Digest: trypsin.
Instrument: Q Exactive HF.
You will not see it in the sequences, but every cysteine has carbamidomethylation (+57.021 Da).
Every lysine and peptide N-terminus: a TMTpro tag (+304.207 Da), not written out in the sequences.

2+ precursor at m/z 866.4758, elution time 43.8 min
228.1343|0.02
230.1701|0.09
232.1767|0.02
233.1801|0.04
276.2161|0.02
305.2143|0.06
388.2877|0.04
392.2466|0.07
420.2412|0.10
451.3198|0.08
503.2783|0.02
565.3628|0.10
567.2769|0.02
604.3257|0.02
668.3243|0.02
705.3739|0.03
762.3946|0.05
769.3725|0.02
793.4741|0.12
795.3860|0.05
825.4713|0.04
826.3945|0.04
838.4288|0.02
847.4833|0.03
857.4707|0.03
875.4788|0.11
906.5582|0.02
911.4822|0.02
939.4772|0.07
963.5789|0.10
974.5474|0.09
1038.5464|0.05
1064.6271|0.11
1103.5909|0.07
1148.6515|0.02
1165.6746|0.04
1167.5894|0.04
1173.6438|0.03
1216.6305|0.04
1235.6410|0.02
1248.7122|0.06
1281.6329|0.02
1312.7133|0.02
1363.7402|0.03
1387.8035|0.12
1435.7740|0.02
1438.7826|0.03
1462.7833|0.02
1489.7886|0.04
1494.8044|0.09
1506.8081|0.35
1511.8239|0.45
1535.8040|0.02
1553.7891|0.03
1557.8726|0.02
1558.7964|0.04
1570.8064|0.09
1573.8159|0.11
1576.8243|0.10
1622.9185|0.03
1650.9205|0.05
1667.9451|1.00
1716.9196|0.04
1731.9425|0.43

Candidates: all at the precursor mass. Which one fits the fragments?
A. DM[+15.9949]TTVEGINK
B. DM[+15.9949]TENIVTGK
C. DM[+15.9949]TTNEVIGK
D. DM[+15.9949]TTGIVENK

DM[+15.9949]TTGIVENK (D). Count of matched b and y ions: 12 for A, 8 for B, 10 for C and 17 for D.

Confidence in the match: confident, 99%
Labelled peaks:
mz,ion
1731.9425,parent
793.4741,y4
875.4788,b6-CH4SO
1064.6271,y7
565.3628,y2
420.2412,b1
963.5789,y6
974.5474,b7-CH4SO
451.3198,y1
939.4772,b6
1103.5909,b8-CH4SO
392.2466,a1
1248.7122,y9-CH4SO
305.2143,tag ion
1038.5464,b7
762.3946,b5-CH4SO
1165.6746,y8
1167.5894,b8
826.3945,b5
857.4707,parent-H2O++
705.3739,b4-CH4SO
604.3257,b3-CH4SO
769.3725,b4
911.4822,a6
906.5582,y5
668.3243,b3
1148.6515,y8-NH3
503.2783,b2-CH4SO
1312.7133,y9
1281.6329,b9
567.2769,b2